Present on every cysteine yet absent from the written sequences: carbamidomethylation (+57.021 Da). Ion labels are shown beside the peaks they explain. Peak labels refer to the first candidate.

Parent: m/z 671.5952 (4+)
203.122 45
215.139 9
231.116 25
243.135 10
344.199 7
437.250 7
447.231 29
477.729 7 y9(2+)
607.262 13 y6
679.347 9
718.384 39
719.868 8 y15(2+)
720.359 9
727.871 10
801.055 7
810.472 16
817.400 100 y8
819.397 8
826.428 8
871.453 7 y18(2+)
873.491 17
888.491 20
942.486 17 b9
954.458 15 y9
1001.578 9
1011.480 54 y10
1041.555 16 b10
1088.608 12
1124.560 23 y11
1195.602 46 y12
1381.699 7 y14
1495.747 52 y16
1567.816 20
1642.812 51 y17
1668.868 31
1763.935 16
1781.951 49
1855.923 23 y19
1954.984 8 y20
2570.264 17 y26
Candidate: LGLSDDKVNVFGGSVAIGHPLGCSGAR
Confidence: 0.98
Close rivals: n/a
Chemical formula: C115H187N35O37S
Theoretical neutral mass: 2682.3548 Da
Precursor mass error: -1.1 ppm
Bond coverage: 14 of 26
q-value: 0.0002
Protein match: acetyl-CoA C-acetyltransferase (BJF96_g4310, A0A2J8ECN1)
Taxon: Verticillium dahliae
Residues whose order the peaks leave open: G2-K7, S14-V15, P20-L21, G22-R27

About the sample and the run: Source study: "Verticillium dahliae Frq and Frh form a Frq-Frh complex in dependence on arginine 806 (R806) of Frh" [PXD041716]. Sample from Verticillium dahliae JR2. Experimental condition: strain: JR2; material: mycelium; medium: simulated xylem medium; time: 2 days; extract: GFP pull-down eluate. Proteins were cut into peptides with trypsin. MS used: Q Exactive HF. Charge deconvolution was applied to those fragments whose charge was readable.